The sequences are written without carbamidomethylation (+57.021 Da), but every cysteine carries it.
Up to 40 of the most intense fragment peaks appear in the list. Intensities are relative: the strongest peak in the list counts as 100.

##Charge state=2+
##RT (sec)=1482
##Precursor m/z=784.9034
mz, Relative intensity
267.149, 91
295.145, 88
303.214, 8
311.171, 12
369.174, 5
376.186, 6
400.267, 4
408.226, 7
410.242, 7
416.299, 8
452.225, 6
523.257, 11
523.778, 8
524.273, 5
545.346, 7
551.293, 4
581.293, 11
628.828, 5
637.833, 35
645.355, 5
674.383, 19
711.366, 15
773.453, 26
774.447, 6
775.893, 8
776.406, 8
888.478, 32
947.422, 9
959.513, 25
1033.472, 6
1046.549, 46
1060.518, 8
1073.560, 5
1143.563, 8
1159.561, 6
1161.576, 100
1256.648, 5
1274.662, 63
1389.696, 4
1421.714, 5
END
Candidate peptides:
  FFIDSADVEEIRK 99%
Mods: none | Elemental formula: C71H109N17O23 | Calculated monoisotopic mass: 1567.7882 Da | Share of listed intensity explained: 86% | Backbone bonds with an ion: 11 of 12 | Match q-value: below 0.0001 | From protein: Probable transaldolase (tal, Q1CZW4) | Location: 3-15 | Protein's organism: Myxococcus xanthus | Order taken from the database: R12-K13
What each peak is:
1161.576,y(10)
267.149,a(2)
295.145,b(2)
1274.662,y(11)
1046.549,y(9)
637.833,y(11)^2
888.478,y(7)
773.453,y(6)
959.513,y(8)
674.383,y(5)
711.366,y(12)^2
581.293,y(10)^2
523.257,b(4)
416.299,y(3)
775.893,parent-18^2
523.778,y(9)^2
303.214,y(2)
1143.563,y(10)-18
408.226,b(3)
545.346,y(4)
376.186,int. FID
1256.648,y(11)-18
628.828,y(11)-18^2
1421.714,y(12)

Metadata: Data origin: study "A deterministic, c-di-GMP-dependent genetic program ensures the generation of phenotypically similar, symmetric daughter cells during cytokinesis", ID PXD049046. Source organism: Myxococcus xanthus. Recorded for this sample: material: cells; treatment: biotin 100 µM and cephalexin 35 µg/ml; time: 4 h; medium: 1% CTT liquid medium; extract: streptavidin enrichment of biotinylated proteins, on-bead tryptic digest. The digest was prepared with trypsin. Tandem mass spectra were obtained on Orbitrap Exploris 480 by means of HCD fragmentation.